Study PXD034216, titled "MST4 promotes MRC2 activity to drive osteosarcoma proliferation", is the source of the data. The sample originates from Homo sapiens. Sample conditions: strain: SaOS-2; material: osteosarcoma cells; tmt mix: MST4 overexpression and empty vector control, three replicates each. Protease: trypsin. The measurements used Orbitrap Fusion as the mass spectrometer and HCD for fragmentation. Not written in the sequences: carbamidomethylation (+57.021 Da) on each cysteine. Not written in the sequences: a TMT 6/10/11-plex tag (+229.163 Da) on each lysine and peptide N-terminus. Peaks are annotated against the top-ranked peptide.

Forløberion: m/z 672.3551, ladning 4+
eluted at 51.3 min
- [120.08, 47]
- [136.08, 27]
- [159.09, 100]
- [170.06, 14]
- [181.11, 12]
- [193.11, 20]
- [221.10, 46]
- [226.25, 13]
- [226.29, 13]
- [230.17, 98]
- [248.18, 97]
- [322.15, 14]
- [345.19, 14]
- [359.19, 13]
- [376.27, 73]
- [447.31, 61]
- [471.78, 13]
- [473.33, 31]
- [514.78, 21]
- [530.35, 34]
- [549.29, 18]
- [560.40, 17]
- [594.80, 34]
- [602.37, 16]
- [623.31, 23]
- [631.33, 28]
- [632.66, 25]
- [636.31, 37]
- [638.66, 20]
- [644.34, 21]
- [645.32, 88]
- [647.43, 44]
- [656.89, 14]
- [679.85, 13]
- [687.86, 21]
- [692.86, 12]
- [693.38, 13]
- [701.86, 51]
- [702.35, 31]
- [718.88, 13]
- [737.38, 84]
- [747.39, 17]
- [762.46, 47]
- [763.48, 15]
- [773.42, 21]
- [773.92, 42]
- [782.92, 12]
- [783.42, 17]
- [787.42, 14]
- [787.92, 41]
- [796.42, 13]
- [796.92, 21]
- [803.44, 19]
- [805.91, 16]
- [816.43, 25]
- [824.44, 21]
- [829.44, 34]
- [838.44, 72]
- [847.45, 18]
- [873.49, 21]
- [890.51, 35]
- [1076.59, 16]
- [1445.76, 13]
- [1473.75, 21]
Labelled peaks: 159.09 = Imm-W | 230.17 = intact tag | 359.19 = b4++ | 376.27 = y1 | 447.31 = y2 | 514.78 = b7++ | 560.40 = y3 | 594.80 = b8++ | 636.31 = b9-H2O++ | 645.32 = b9++ | 647.43 = y4 | 692.86 = b10-H2O++ | 701.86 = b10++ | 737.38 = b11++ | 762.46 = y5 | 805.91 = b12++ | 873.49 = y6-NH3 | 890.51 = y6 | 1076.59 = y7 | 1445.76 = a11 | 1473.75 = b11
Peptide: SRDETPLCTIAHWQDSLAK
Match confidence: very high, 99%
Not ruled out: none found
Mods: only the fixed ones
Molecular formula: C111[13C]8H190N30[15N]2O36S
Monoisotopic mass: 2685.3950 Da
Explained intensity: 46%
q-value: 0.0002
From protein: AT-rich interactive domain-containing protein 1B (ARID1B, Q8NFD5)
Protein positions: 1995-2013
Organism: Homo sapiens
Observed mass: 2685.391 Da
Order not fixed by the main ion series: S1-E4, T5-L7